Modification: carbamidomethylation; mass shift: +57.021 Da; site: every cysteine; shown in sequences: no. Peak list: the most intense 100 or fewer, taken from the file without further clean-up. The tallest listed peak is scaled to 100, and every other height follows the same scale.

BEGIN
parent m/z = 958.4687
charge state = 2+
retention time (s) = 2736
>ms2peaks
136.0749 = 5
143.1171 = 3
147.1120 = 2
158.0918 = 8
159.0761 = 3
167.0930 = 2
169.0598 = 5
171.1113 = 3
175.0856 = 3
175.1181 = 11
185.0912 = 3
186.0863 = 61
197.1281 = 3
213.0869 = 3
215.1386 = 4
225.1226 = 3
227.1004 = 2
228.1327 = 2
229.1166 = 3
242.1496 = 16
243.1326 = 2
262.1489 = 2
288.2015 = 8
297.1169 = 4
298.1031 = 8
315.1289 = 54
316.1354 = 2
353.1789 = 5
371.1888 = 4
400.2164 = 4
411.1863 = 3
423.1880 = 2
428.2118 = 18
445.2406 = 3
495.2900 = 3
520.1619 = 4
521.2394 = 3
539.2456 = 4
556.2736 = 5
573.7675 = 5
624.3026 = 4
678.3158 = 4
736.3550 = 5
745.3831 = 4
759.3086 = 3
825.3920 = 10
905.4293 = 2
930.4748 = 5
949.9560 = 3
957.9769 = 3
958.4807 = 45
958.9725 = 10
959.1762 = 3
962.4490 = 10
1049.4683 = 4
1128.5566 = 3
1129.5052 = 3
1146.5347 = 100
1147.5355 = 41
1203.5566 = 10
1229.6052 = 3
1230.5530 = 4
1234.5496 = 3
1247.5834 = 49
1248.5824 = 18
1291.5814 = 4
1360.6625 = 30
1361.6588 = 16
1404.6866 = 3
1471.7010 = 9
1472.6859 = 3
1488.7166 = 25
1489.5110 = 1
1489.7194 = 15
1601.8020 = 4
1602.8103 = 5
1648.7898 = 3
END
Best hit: NAEIQLTPSHFTCELR
Confidence: confident, 99%
Mods: only the fixed ones
Formula: C82H130N24O27S
Calculated mass: 1914.9258 Da
Mass error: -1.5 ppm
Bonds covered: 12 of 15
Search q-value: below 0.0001
Source protein: Coatomer subunit gamma (PTTT1_LOCUS44944, A0A8J9SFI7)
Residues: 106-121
Species: Phaeodactylum tricornutum
Observed mass: 1914.923 Da
Residues the ladder does not order: N1-A2, T12-E14
Fragment annotation:
* 158.0918 = a2
* 169.0598 = b2-17
* 175.1181 = y1
* 185.0912 = PS internal
* 186.0863 = b2
* 197.1281 = LT-18 internal
* 215.1386 = LT internal
* 225.1226 = EI-18 internal
* 242.1496 = IQ internal
* 243.1326 = EI internal
* 288.2015 = y2
* 297.1169 = b3-18
* 298.1031 = b3-17
* 315.1289 = b3
* 316.1354 = b3 M+1
* 353.1789 = EIQ-18 internal
* 371.1888 = EIQ internal
* 400.2164 = y3-17
* 411.1863 = b4-17
* 428.2118 = b4
* 539.2456 = b5-17
* 556.2736 = b5
* 573.7675 = y9^2
* 624.3026 = y10^2
* 678.3158 = y5
* 736.3550 = y12-17^2
* 825.3920 = y6
* 949.9560 = precursor-17^2
* 962.4490 = y7
* 1049.4683 = y8
* 1129.5052 = y9-17
* 1146.5347 = y9
* 1147.5355 = y9 M+1
* 1230.5530 = y10-17
* 1247.5834 = y10
* 1248.5824 = y10 M+1
* 1360.6625 = y11
* 1361.6588 = y11 M+1
* 1471.7010 = y12-17
* 1488.7166 = y12
* 1489.7194 = y12 M+1
* 1601.8020 = y13
* 1602.8103 = y13 M+1

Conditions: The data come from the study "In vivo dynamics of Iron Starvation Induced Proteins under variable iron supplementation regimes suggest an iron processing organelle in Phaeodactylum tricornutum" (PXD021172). organism=Phaeodactylum tricornutum. Recorded for this sample: material: cells. Peptides were produced with trypsin as the protease. Spectra were acquired on Q Exactive Plus.